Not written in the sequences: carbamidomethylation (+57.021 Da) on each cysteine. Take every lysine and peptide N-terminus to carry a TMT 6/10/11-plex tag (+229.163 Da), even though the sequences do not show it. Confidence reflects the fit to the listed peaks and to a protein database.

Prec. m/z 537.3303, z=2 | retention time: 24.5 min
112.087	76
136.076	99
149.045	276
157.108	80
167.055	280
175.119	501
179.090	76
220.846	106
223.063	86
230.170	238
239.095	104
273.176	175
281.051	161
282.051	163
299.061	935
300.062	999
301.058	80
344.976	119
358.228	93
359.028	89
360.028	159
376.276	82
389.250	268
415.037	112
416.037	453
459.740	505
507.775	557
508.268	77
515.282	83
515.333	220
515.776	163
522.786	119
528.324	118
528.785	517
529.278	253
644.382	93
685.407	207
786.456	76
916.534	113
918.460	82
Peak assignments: 175.119 -> y(1) +R; 389.250 -> y(3) +TI; 358.228 -> b(1) +Q; 685.407 -> b(4) +IVD; 786.456 -> b(5) +T; 157.108 -> y(1)-18; 528.324 -> parent-18^2+; 112.087 -> imm(R-17); 230.170 -> intact tag
Top hit: QIVDTIR
Reliability: tentative
Precursor neutral mass: 1072.646 Da

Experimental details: Sampled organism(s): Oceanidesulfovibrio marinus. The proteins were cleaved with trypsin. Instrument and fragmentation method: Q Exactive Plus, HCD.